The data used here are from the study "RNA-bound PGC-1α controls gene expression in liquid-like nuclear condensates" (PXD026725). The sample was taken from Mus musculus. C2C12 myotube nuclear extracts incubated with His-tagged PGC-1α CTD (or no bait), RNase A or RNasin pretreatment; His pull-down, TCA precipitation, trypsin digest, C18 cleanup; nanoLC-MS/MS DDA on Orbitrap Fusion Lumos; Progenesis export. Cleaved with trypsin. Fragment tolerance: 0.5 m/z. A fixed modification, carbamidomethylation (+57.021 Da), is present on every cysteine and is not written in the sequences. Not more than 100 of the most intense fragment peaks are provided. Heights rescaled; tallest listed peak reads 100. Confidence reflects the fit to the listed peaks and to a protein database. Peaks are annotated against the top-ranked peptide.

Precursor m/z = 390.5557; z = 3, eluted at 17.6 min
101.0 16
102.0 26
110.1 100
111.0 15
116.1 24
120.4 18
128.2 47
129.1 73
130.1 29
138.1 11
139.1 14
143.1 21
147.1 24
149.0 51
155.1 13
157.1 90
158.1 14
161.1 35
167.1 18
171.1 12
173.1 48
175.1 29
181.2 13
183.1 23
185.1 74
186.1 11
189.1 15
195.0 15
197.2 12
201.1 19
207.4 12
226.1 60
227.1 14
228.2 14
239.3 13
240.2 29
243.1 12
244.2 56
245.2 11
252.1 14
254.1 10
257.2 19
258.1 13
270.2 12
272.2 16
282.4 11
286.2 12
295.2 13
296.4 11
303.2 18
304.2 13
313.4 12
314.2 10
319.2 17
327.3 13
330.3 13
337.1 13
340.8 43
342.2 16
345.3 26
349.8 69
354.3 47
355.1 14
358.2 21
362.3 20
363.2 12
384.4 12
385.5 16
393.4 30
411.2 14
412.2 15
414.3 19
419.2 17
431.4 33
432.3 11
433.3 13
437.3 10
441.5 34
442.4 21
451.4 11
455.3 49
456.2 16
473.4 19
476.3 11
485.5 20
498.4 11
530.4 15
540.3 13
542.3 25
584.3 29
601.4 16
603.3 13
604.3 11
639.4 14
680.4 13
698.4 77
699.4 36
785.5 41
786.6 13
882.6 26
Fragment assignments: 698.4 (y6) | 129.1 (y1-H2O) | 349.8 (y6 2+) | 226.1 (y2-H2O) | 244.2 (y2) | 173.1 (a2) | 785.5 (y7) | 699.4 (y6 isotope) | 393.4 (y7 2+) | 882.6 (y8) | 345.3 (y3) | 147.1 (y1) | 485.5 (y9 2+) | 473.4 (y4) | 201.1 (b2) | 601.4 (y5) | 786.6 (y7 isotope)
Best match: VTSPSPQKTPK (very strong, 99%)
Modifications: none
Formula: C51H88N14O17
Theoretical neutral mass: 1168.6452 Da
Mass error: +0.1 ppm
Explained intensity: 28%
Bonds covered: 9 of 10
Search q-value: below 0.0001
Source protein: Nascent polypeptide-associated complex subunit alpha, muscle-specific form (Naca, P70670)
Position in protein: 894-904
Taxon: Mus musculus
Observed mass: 1168.645 Da